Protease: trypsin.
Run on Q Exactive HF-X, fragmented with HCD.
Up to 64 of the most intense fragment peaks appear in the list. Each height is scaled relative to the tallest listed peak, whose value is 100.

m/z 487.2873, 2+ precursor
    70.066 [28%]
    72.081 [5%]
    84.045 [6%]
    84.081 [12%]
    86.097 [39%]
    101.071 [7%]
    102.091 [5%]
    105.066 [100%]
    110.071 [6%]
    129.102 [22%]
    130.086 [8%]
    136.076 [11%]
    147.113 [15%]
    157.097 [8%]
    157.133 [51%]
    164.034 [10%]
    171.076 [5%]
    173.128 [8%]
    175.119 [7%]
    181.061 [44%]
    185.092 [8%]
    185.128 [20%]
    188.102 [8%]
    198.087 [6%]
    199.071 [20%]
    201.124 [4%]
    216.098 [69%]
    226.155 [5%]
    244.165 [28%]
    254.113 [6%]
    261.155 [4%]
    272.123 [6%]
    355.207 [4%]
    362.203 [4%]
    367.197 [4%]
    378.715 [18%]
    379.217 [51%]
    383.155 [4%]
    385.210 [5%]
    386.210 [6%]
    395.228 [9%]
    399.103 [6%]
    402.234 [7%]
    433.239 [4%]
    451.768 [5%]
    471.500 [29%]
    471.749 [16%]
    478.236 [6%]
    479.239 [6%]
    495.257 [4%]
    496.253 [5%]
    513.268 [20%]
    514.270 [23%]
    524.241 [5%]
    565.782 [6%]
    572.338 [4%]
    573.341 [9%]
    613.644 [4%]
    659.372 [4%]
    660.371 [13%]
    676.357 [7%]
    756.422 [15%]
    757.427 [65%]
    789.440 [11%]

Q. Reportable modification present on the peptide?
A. Modifications to report: none.

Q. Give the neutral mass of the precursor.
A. 972.560 Da, calculated as (m/z − 1.00728) × 2.

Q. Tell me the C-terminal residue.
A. The residue is lysine (K).

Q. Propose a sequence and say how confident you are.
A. AILDKATNK - near certain, 99%

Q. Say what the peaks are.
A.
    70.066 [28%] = ?
    72.081 [5%] = ?
    84.045 [6%] = ?
    84.081 [12%] = Imm-K-17
    86.097 [39%] = Imm-L/I
    101.071 [7%] = ?
    102.091 [5%] = ?
    105.066 [100%] = ?
    110.071 [6%] = ?
    129.102 [22%] = y1-18
    130.086 [8%] = y1-17
    136.076 [11%] = ?
    147.113 [15%] = y1
    157.097 [8%] = ?
    157.133 [51%] = a2
    164.034 [10%] = ?
    171.076 [5%] = ?
    173.128 [8%] = ?
    175.119 [7%] = ?
    181.061 [44%] = ?
    185.092 [8%] = ?
    185.128 [20%] = b2
    188.102 [8%] = ?
    198.087 [6%] = ?
    199.071 [20%] = ?
    201.124 [4%] = ?
    216.098 [69%] = ?
    226.155 [5%] = ?
    244.165 [28%] = ?
    254.113 [6%] = ?
    261.155 [4%] = y2
    272.123 [6%] = ?
    355.207 [4%] = ?
    362.203 [4%] = y3
    367.197 [4%] = ?
    378.715 [18%] = ?
    379.217 [51%] = ?
    383.155 [4%] = ?
    385.210 [5%] = ?
    386.210 [6%] = ?
    395.228 [9%] = y7(2+)
    399.103 [6%] = ?
    402.234 [7%] = ?
    433.239 [4%] = y4
    451.768 [5%] = y8(2+)
    471.500 [29%] = ?
    471.749 [16%] = ?
    478.236 [6%] = ?
    479.239 [6%] = ?
    495.257 [4%] = ?
    496.253 [5%] = ?
    513.268 [20%] = ?
    514.270 [23%] = ?
    524.241 [5%] = ?
    565.782 [6%] = ?
    572.338 [4%] = ?
    573.341 [9%] = ?
    613.644 [4%] = ?
    659.372 [4%] = ?
    660.371 [13%] = ?
    676.357 [7%] = y6
    756.422 [15%] = ?
    757.427 [65%] = ?
    789.440 [11%] = y7

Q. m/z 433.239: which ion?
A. Ion y4 is the peak at m/z 433.239: the last 4 residues (ATNK), charge 1+.

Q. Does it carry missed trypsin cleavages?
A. Yes, 1: after K5.

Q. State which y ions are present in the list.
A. y1, y2, y3, y4, y6, y7 and y8.

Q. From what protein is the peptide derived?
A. RNA-binding motif, single-stranded-interacting protein 1 (Rbms1, Q91W59), residues 93 to 101.